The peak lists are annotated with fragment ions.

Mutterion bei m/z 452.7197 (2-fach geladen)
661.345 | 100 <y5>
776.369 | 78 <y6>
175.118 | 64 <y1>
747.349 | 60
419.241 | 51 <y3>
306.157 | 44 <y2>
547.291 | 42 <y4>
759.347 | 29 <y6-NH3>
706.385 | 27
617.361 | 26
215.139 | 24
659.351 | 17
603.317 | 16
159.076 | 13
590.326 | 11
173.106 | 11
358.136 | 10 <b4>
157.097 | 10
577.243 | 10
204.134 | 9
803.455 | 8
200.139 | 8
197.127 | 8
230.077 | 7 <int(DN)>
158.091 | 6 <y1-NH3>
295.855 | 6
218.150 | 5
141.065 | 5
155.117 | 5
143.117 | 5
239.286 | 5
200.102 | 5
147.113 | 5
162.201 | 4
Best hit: GADNQLMR
Est. probability: 0.99
Alternative assignments: none close
Mods: none | Chemical formula: C35H61N13O13S | Monoisotopic mass: 903.4233 Da | Mass error: +1.8 ppm | Intensity explained: 59% | Backbone bonds with an ion: 6 of 7 | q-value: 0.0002 | Order not fixed by the main ion series: G1-A2

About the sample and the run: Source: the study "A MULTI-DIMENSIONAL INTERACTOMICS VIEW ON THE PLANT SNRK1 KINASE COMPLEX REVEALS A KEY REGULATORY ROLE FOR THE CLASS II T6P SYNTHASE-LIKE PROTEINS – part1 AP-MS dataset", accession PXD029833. Sample from Arabidopsis thaliana. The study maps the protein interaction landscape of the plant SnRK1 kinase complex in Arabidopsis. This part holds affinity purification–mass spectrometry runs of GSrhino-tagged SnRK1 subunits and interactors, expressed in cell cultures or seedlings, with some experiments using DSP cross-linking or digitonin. Protease for the digest: trypsin.